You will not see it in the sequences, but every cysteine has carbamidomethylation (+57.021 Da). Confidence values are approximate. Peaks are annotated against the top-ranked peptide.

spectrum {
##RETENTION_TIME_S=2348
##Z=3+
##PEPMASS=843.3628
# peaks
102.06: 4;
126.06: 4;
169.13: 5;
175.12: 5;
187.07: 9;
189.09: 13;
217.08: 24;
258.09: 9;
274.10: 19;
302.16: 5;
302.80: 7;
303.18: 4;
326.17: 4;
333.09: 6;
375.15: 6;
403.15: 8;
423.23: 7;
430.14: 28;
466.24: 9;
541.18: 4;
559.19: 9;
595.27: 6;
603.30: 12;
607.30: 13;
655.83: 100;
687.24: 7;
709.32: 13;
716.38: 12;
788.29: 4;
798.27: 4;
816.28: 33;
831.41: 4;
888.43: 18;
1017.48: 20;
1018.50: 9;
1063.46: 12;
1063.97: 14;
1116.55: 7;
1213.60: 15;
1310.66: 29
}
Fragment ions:
- 175.12: y1 +R
- 303.18: y2 +Q
- 466.24: y3 +Y
- 603.30: y4 +H
- 302.16: y4^2
- 716.38: y5 +I
- 831.41: y6 +D
- 888.43: y7 +G
- 1017.48: y8 +E
- 1116.55: y9 +V
- 1213.60: y10 +P
- 607.30: y10^2
- 1310.66: y11 +P
- 655.83: y11^2
- 217.08: b2 +SE
- 274.10: b3 +G
- 403.15: b4 +E
- 189.09: a2
- 375.15: a4
- 187.07: internal-EG
- 258.09: internal-PC
- 326.17: internal-PVE
- 333.09: internal-CGD
- 423.23: internal-EPPV
- 430.14: internal-PCGD
- 559.19: internal-PCGDE
- 595.27: internal-PPVEGD
- 102.06: immonium E
ID: SEGEPCGDEGAEPPVEGDIHYQR
How sure: 99%
Mods: only the fixed ones
Explained intensity: 78%
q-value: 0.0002
Residues the ladder does not order: S1-E2, P5-E12

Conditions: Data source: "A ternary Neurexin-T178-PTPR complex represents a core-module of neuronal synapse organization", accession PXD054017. Organisms in this study: Mus musculus and Rattus norvegicus. Enzyme: trypsin. Precursors were fragmented using HCD.